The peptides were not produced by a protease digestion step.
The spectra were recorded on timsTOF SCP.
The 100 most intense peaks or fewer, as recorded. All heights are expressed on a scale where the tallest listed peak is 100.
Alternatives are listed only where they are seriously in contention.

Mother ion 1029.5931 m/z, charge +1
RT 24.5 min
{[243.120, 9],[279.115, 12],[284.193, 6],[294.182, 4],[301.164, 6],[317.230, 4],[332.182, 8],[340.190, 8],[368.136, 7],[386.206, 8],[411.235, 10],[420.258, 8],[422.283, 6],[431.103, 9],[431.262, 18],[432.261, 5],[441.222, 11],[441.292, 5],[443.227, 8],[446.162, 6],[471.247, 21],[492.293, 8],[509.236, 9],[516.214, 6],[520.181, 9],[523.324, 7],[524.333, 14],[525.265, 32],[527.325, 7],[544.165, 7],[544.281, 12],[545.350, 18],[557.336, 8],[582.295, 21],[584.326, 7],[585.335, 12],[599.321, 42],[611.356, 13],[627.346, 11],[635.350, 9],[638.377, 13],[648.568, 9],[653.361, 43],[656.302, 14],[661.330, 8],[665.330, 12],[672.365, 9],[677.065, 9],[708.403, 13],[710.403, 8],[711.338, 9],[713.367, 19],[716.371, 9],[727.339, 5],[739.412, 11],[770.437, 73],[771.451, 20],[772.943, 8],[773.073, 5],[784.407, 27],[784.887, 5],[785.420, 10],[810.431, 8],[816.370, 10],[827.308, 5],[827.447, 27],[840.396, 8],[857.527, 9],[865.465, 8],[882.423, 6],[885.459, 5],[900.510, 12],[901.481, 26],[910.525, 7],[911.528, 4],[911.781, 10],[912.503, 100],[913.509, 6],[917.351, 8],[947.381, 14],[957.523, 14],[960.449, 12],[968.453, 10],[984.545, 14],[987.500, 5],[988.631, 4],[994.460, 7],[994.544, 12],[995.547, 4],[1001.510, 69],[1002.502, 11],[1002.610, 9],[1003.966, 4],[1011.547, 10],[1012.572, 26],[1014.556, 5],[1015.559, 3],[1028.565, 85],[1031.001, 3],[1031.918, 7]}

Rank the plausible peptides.
KMPEINAKV
Match probability: 99%

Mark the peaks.
y4+ = 431.262, y7+ = 770.437, y8+ = 901.481, b5+ = 599.321, b6+ = 713.367, b7+ = 784.407, b8+ = 912.503, y5-NH3+ = 527.325, b5-NH3+ = 582.295, prec-H2O+ = 1011.547, prec-NH3+ = 1012.572, int(PEI) = 340.190, int(PEINA) = 525.265, int(PEINAK) = 653.361, y4+ isotope = 432.261, y7+ isotope = 771.451, b7+ isotope = 785.420, b8+ isotope = 913.509